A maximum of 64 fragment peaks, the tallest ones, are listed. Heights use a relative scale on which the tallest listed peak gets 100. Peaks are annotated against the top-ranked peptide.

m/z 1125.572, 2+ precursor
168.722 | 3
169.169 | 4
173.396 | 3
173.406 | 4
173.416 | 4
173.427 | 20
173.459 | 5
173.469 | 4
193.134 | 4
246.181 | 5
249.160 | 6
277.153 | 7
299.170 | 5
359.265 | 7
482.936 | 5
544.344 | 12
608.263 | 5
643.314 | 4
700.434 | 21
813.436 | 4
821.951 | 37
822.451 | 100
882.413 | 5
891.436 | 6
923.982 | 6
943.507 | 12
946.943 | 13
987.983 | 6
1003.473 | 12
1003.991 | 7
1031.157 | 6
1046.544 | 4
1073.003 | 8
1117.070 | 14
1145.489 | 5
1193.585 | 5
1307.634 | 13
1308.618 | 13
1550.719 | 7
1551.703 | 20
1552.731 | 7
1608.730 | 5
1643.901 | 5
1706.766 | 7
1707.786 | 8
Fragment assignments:
246.18,y2 +VK
359.27,y3 +L
544.34,y5 +GQ
700.43,y7 +GV
943.51,y9 +QD
821.95,y15++
277.15,b2 +IY
608.26,b5 +ESD
1307.63,b11
1550.72,b13 +QD
882.41,b16++ +GVG
813.44,y15-NH3++
249.16,a2
1117.07,parent-NH3++
299.17,GQL internal
Best candidate: IYESDPFARLDQDGVGQLVK (confidence 90%)
Formula: C100H156N26O33
Calculated monoisotopic mass: 2249.1328 Da
Intensity explained: 34%
Backbone bonds with an ion: 8 of 19
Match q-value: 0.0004
Protein: Pyruvate, phosphate dikinase (ppdK, A0A3E2VQK9)
Protein's organism: Enterocloster citroniae
Precursor neutral mass: 2249.129 Da
Residues the ladder does not order: I1-Y2, E3-D5, P6-D11, Q12-D13, G14-V15, V19-K20

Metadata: Conditions of this sample: material: cell lysate; treatment: vehicle (DMSO); time: 4 h. Proteolysis was carried out with trypsin. Run on Orbitrap Fusion.